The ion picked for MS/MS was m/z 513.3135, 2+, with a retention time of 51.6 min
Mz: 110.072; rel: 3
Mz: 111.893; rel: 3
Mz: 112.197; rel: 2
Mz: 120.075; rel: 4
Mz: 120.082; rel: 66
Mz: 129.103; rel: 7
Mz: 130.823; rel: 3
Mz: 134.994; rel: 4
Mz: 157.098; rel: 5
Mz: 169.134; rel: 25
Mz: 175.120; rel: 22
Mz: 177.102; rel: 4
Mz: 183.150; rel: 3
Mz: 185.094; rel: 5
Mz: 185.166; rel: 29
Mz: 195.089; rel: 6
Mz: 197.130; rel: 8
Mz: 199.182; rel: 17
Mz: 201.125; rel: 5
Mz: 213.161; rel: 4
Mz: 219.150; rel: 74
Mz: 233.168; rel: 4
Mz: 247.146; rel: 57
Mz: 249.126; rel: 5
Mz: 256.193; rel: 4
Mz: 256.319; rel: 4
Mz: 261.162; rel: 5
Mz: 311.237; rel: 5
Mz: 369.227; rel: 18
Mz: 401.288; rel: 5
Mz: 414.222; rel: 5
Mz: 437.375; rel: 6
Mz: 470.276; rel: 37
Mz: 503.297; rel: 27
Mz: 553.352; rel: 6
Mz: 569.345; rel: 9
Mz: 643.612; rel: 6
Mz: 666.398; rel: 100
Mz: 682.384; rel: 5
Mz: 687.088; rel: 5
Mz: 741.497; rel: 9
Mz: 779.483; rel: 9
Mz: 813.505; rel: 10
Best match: FVLPVTPPR
Probability: 0.99
Elemental formula: C50H80N12O11
Precursor error: +5.4 ppm
Explained intensity: 72%
Bonds covered: 6 of 8
Protein: Intercellular adhesion molecule 3 (ICAM3, P32942)
Position in protein: 216-224
Protein's organism: Homo sapiens
Ion assignments:
175.12: y1
369.23: y3
470.28: y4
569.35: y5
666.40: y6
779.48: y7
247.15: b2
219.15: a2
169.13: int. PV-CO
185.17: int. VL-CO
197.13: int. PV
201.13: int. VT
213.16: int. VL
120.08: immonium F

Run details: In terms of species, the sample is from Homo sapiens. Fragmented using HCD.